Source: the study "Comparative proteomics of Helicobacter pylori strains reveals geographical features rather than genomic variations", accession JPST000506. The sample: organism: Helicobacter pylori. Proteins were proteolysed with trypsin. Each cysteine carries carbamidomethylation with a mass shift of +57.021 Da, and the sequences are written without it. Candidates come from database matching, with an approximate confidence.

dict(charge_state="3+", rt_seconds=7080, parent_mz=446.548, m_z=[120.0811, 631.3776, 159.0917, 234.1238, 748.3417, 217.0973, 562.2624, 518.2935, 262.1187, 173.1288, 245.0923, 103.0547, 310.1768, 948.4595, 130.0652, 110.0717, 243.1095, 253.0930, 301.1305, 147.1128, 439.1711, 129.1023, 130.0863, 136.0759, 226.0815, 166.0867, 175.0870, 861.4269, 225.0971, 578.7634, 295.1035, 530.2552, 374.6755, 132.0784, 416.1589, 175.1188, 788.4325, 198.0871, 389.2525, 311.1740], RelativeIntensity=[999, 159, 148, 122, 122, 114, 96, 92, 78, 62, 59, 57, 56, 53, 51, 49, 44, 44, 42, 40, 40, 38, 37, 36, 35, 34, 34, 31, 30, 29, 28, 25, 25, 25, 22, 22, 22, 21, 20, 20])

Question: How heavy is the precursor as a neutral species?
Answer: Subtract 1.00728 from the m/z and multiply the result by 3: 1336.622 Da.

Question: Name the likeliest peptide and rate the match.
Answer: FNQSLWDHYK 99%

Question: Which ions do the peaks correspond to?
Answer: [(147.1128, "y1"), (310.1768, "y2"), (562.2624, "y4"), (748.3417, "y5"), (374.6755, "y5 2+"), (861.4269, "y6"), (948.4595, "y7"), (262.1187, "b2"), (129.1023, "y1-H2O"), (130.0863, "y1-NH3"), (245.0923, "b2-NH3"), (234.1238, "a2"), (225.0971, "int DH-CO"), (243.1095, "int NQ"), (253.0930, "int DH"), (301.1305, "int HY"), (416.1589, "int DHY"), (439.1711, "int WDH"), (110.0717, "H immonium"), (120.0811, "F immonium"), (136.0759, "Y immonium"), (159.0917, "W immonium")]

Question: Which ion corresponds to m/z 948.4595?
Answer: That peak, m/z 948.4595, is y7: the last 7 residues (SLWDHYK), charge 1+.

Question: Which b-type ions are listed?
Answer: b2.

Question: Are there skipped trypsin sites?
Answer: No, none.

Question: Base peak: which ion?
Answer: Peak at m/z 120.0811, assigned F immonium: the immonium ion of phenylalanine.